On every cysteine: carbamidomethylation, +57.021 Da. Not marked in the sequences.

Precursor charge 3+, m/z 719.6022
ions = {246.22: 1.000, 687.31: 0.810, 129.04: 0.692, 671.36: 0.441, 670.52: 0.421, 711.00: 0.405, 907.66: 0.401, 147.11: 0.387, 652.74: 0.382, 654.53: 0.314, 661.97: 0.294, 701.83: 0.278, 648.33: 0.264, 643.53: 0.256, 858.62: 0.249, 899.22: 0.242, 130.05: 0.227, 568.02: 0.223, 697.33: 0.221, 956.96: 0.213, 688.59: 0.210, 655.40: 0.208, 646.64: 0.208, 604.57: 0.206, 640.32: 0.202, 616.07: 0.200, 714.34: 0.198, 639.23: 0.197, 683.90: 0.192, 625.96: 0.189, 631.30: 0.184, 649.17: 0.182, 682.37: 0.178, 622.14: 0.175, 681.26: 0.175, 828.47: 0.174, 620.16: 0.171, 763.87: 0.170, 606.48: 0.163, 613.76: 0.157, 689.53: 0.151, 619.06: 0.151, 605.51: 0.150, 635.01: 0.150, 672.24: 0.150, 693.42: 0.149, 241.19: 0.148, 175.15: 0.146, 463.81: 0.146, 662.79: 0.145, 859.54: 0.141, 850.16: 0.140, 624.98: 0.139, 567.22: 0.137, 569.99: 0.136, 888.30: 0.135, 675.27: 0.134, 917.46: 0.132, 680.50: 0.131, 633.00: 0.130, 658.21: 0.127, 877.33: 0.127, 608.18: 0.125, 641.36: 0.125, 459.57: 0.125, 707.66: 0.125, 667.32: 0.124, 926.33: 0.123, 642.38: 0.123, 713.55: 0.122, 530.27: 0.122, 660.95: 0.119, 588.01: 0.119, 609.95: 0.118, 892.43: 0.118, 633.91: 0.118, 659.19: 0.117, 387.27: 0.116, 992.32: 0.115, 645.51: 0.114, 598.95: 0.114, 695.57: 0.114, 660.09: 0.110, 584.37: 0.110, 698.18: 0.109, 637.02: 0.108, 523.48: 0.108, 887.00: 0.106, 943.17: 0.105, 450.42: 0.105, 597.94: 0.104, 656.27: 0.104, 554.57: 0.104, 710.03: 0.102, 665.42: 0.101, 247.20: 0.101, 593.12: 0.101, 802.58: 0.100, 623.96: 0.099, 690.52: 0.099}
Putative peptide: SGKNS(ph)QEDSEDS(ph)EDKDVK (75%) / S(ph)GKNSQEDSEDS(ph)EDKDVK (10%) / SGKNS(ph)QEDS(ph)EDSEDKDVK (5%)
Observed mass: 2155.785 Da
Matched peaks (best match): y1-H2O+ 129.04, y1+ 147.11, y2+ 246.22, b4+ 387.27, b6-H3PO4+ 584.37, b17+++ 671.36, b6+ 682.37, precursor-H3PO4+++ 687.31, y13++ or y7-H3PO4+ 802.58, b8-H3PO4+ 828.47, b16-H3PO4++ 907.66, y8-H3PO4+ 917.46, b8+ 926.33

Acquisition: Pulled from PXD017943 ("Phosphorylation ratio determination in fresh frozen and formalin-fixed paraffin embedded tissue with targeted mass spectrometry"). Sample organism: Homo sapiens. Recorded for this sample: material: fresh frozen brain tissue; clinical group: normal brain. For these measurements the instrument was Orbitrap Fusion Lumos. The fragment scans are low resolution (about ±0.5 m/z).